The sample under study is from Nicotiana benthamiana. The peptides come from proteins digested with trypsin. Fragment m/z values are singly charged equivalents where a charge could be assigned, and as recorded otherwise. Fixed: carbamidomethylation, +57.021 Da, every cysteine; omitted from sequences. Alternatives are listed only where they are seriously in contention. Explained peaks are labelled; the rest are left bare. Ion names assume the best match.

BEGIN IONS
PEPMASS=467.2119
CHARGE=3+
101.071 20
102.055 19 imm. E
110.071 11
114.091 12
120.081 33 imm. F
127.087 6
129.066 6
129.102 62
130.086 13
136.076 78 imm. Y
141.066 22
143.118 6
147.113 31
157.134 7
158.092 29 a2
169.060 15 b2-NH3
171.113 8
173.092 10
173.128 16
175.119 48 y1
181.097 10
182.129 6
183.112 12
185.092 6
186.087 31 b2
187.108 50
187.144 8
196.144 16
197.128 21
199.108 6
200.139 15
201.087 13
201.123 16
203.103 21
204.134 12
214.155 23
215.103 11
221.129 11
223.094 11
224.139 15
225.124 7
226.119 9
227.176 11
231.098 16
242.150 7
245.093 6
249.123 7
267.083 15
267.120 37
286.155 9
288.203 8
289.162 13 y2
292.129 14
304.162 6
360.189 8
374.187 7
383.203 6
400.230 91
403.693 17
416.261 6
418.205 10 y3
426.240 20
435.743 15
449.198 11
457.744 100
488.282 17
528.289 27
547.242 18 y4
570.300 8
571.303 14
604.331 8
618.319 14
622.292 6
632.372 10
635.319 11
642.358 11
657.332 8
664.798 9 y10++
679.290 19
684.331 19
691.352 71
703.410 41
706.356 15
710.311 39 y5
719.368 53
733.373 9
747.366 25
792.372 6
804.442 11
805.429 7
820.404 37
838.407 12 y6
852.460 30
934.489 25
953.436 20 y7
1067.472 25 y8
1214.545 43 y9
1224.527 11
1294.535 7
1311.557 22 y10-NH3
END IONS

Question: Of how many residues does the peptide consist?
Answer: Length: 11 residues.

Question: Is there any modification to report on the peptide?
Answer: None to report.

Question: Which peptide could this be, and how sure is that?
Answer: ANFNDKYEENR
Match confidence: secure

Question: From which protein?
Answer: 60S ribosomal protein L7a (LOC104222388, A0A1U7VZX4, Nicotiana sylvestris), residues 216 to 226; the same sequence is also encoded elsewhere (other genes: 4).

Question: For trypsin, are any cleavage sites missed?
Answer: 1 skipped, after K6.